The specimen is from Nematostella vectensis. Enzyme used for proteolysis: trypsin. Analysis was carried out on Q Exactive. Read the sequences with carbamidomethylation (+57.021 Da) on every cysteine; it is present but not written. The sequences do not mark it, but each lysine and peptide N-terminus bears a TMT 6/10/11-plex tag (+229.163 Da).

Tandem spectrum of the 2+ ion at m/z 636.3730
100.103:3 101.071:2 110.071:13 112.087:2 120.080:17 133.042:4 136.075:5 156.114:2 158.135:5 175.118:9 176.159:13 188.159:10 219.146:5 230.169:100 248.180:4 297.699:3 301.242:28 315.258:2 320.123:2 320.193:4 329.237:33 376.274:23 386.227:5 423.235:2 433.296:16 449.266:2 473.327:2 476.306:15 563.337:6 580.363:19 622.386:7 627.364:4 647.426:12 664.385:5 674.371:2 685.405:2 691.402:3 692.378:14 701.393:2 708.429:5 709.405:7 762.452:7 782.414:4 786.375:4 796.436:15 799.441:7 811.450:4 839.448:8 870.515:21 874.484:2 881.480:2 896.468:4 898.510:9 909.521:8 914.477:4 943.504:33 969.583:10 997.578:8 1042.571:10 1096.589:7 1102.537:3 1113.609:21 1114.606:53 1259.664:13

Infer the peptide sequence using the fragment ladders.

The precursor ion (m/z 636.3730, charge 2+) has a neutral mass of 1270.731 Da.

We read the y series from the C-terminus, starting from water plus a proton (19.018):
y1 376.274: +357.256 = K(+229.16)
y2 433.296: +57.022 = G
y3 580.363: +147.067 = F
y4 709.405: +129.042 = E
y5 796.436: +87.031 = S
y6 943.504: +147.068 = F
Last y -> MH+ (whole peptide): 328.23 = V with the terminal +229.16

b series, read from the N-terminus, starting from a proton (1.007):
b1 329.237: +328.230 = V with the terminal +229.16
b2 476.306: +147.069 = F
b3 563.337: +87.031 = S
b4 692.378: +129.041 = E
b5 839.448: +147.070 = F
b6 896.468: +57.020 = G
Going from the last b ion to the whole peptide (MH+ minus water): 357.26 = K(+229.16)

The spectrum matches VFSEFGK, whose calculated mass is 1270.733 Da.

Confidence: 99%
Identified fragments:
230.17: intact tag
329.24: b1
943.50: y6
301.24: a1
376.27: y1
580.36: y3
120.08: Imm-F
433.30: y2
796.44: y5
476.31: b2
692.38: b4
839.45: b5
709.41: y4
563.34: b3
664.39: a4
627.36: precursor-H2O^2+
896.47: b6
811.45: a5
674.37: b4-H2O